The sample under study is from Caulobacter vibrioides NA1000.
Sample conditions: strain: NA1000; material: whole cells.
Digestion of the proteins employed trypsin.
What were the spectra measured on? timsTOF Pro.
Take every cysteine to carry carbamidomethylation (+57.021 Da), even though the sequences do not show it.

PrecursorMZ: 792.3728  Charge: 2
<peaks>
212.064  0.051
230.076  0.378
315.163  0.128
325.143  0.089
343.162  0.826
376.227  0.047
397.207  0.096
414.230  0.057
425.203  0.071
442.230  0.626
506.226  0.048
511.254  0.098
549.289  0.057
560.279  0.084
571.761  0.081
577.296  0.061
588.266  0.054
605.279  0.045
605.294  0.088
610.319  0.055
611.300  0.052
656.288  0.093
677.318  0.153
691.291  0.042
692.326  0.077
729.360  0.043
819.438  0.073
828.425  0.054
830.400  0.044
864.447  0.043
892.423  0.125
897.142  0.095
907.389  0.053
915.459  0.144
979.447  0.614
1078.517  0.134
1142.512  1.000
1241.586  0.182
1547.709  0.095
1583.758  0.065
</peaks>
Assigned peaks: 549.289 -> y4, 892.423 -> y7 +VDE, 979.447 -> y8 +S, 1142.512 -> y9 +Y, 571.761 -> y9²⁺, 1241.586 -> y10 +V, 230.076 -> b2 +DN, 343.162 -> b3 +L, 442.230 -> b4 +V, 605.294 -> b5 +Y, 692.326 -> b6 +S, 828.425 -> y7-CH4SO, 915.459 -> y8-CH4SO, 1078.517 -> y9-CH4SO, 212.064 -> b2-H2O, 425.203 -> b4-NH3, 588.266 -> b5-NH3, 315.163 -> a3, 577.296 -> a5
Assignment: DNLVYSVDEM[+15.9949]VQR
Conf.: secure, 99%
Other possibilities: none
PTMs: oxidation on M10 | Elemental formula: C66H106N18O25S | Backbone bonds with an ion: 6 of 12 | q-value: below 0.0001 | From protein: Protein translocase subunit SecA (secA, B8H392)